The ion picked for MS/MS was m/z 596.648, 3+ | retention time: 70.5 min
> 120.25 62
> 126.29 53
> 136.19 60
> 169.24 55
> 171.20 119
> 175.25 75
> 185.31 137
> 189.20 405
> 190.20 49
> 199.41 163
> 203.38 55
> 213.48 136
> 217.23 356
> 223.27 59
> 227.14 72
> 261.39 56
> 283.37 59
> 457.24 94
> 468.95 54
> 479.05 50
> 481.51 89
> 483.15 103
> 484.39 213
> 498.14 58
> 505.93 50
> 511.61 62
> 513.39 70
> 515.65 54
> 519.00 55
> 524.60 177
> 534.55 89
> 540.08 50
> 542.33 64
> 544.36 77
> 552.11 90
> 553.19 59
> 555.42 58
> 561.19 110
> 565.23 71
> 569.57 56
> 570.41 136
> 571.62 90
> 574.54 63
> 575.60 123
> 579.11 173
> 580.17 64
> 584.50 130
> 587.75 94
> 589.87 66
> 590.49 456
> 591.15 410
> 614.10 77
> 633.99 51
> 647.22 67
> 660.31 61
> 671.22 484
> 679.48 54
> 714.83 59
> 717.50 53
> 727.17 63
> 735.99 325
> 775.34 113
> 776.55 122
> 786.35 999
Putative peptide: SETEDSILHQ(deam)LFIVR (0.95)
Modified residues: deamidation on Q10
Formula: C79H126N20O27
Theoretical neutral mass: 1786.9101 Da
Bond coverage: 9 of 14
Order not fixed by the main ion series: S1-E2, Q10-L11, F12-V14
Fragment assignments: 175.25 y1+, 189.20 a2+, 217.23 b2+, 457.24 y7++, 534.55 y4+, 570.41 y9++, 614.10 y10++, 671.22 y11++, 735.99 y12++, 776.55 y6+, 786.35 y13++

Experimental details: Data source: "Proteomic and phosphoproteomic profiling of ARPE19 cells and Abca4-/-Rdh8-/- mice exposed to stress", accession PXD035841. The study's record names Homo sapiens and Mus musculus. Conditions of this sample: genotype: Abca4-/-Rdh8-/- double knockout; material: retina. For digestion, trypsin was used. Peptides were fragmented with HCD and the spectra were recorded on Orbitrap Fusion Lumos. Fragments were measured at unit resolution, so match them within 0.5 m/z.